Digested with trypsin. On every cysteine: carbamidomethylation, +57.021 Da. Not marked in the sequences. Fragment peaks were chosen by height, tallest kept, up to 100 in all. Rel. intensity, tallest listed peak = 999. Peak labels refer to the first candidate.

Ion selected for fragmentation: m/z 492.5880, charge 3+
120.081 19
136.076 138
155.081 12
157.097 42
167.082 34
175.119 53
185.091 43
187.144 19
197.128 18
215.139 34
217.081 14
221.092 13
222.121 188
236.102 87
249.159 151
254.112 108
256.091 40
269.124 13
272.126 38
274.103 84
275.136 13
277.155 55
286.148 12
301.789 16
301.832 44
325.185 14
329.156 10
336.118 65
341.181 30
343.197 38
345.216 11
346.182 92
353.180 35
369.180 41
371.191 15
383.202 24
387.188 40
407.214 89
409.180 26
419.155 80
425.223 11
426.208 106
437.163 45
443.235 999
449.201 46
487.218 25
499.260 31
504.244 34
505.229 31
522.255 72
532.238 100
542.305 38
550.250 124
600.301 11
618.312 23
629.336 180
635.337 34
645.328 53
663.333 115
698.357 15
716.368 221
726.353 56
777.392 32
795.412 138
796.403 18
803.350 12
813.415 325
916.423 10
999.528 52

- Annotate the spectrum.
  175.119: y1, 346.182: y3, 443.235: y4, 222.121: y4^2+, 542.305: y5, 629.336: y6, 716.368: y7, 813.415: y8, 407.214: y8^2+, 600.301: y12^2+, 277.155: b2, 449.201: b4, 550.250: b5, 663.333: b6, 329.156: y3-NH3, 425.223: y4-H2O, 426.208: y4-NH3, 698.357: y7-H2O, 795.412: y8-H2O, 532.238: b5-H2O, 645.328: b6-H2O, 249.159: a2, 522.255: a5, 635.337: a6, 155.081: int PG, 157.097: int PS-CO, 167.082: int PS-H2O, 185.091: int PS, 187.144: int TI-CO, 197.128: int VP, 215.139: int TI, 217.081: int DT, 221.092: int YG, 254.112: int PSS-H2O, 256.091: int GDT-H2O, 269.124: int PGN, 272.126: int PSS, 274.103: int GDT, 336.118: int YGD, 341.181: int SVPG, 371.191: int PSSV, 387.188: int GDTI, 437.163: int YGDT, 136.076: imm(Y)

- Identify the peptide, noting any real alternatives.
  IYGDTIPSSVPGNR, probability 99%

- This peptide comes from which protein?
  Succinate-semialdehyde dehydrogenase (SMACR_00212, A0A8S9A7Z7), residues 170 to 183.

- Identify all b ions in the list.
  b2, b4, b5 and b6.

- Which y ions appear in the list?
  y1, y3, y4, y5, y6, y7, y8 and y12.